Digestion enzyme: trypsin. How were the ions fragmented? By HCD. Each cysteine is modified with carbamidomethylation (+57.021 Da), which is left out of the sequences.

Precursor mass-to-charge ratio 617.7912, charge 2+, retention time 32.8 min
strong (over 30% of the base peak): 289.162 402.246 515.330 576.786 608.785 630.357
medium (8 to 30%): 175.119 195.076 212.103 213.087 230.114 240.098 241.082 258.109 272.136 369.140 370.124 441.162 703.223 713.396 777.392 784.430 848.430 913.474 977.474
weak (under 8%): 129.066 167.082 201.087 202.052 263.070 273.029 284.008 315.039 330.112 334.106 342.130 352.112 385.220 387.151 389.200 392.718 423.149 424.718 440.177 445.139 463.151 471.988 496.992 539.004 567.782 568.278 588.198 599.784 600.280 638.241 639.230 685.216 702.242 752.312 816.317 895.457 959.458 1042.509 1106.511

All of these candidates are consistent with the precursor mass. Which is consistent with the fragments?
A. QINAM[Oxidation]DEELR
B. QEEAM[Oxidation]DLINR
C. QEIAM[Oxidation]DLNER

Option: B; peptide: QEEAM[Oxidation]DLINR. Number of matched b and y ions: 2 for A, 13 for B and 4 for C.

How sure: confident
Fragment matches: y1 at 175.119; y2 at 289.162; y3 at 402.246; y4 at 515.330; y5 at 630.357; y6 at 777.392; y6^2 at 389.200; y7 at 848.430; y7^2 at 424.718; y8 at 977.474; y9 at 1106.511; b2 at 258.109; b3 at 387.151; y2-NH3 at 272.136; y3-NH3 at 385.220; y6-CH4SO at 713.396; y7-CH4SO at 784.430; y7-CH4SO^2 at 392.718; y8-CH4SO at 913.474; y8-H2O at 959.458; b2-H2O at 240.098; b2-NH3 at 241.082; b3-H2O at 369.140; b3-NH3 at 370.124; b4-H2O at 440.177; b4-NH3 at 441.162; b5-NH3 at 588.198; b6-H2O at 702.242; b6-NH3 at 703.223; a2 at 230.114; parent-H2O^2 at 608.785; int EA at 201.087; int M[Oxidation]D at 263.070; int AM[Oxidation]D at 334.106; int EAM[Oxidation]D at 463.151